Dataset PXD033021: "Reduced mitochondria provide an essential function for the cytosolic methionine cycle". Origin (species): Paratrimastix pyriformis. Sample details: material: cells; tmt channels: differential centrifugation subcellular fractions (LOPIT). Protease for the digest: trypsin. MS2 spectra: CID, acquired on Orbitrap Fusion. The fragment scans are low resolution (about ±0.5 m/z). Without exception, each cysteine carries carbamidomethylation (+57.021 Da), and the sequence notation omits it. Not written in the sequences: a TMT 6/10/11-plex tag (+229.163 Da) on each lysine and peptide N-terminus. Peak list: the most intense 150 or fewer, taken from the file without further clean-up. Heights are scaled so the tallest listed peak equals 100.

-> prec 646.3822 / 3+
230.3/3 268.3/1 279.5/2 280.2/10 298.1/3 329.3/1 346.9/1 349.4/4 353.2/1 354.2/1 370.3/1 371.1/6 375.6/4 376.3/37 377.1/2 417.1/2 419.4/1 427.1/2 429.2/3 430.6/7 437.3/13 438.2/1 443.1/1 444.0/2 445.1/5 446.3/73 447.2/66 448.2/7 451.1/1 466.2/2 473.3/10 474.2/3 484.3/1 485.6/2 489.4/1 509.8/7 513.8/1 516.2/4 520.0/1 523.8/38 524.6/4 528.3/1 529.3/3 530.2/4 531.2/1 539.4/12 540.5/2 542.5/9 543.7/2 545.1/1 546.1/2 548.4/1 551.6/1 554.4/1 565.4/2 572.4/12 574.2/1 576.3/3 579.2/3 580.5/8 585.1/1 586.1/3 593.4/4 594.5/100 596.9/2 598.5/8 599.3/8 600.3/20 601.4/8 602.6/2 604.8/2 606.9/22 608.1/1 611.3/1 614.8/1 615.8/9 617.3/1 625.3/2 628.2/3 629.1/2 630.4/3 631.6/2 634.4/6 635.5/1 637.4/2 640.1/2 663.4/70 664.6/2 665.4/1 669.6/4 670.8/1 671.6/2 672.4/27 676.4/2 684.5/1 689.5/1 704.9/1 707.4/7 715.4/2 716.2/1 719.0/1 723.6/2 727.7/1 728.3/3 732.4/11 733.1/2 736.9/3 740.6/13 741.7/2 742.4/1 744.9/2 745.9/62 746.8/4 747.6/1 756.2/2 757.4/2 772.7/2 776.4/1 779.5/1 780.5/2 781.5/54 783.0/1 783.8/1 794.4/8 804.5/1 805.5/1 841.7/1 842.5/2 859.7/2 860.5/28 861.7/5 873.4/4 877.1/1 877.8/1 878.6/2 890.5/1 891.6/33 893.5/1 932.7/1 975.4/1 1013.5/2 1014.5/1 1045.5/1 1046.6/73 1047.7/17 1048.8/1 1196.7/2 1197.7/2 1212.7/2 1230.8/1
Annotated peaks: 376.3 y1 +K; 594.5 y3 +FA; 707.4 y4 +L; 794.4 y5 +S; 891.6 y6 +P; 446.3 y6^2; 539.4 y7^2 +W; 529.3 b3 +VTV; 600.3 b4 +A; 860.5 b6 +PY; 1046.6 b7 +W; 523.8 b7^2; 615.8 b9^2 +PS; 672.4 b10^2 +L; 745.9 b11^2 +F; 781.5 b12^2 +A; 576.3 y3-H2O; 437.3 y6-H2O^2; 606.9 b9-H2O^2; 663.4 b10-H2O^2; 572.4 b8^2 or a4; 377.1 y1 13C; 601.4 b4 13C; 861.7 b6 13C; 1047.7 b7 13C
Suggested sequence: VTVAPYWPSLFAK (confidence 0.99)
Mods: only the fixed ones
Chemical formula: C90[13C]8H147N17[15N]2O21
Precursor error: +1.0 ppm
Matched intensity: 66%
Bond coverage: 9 of 12
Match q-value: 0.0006
Species: Paratrimastix pyriformis
Precursor neutral mass: 1936.125 Da
Specificity: one end was not made by the enzyme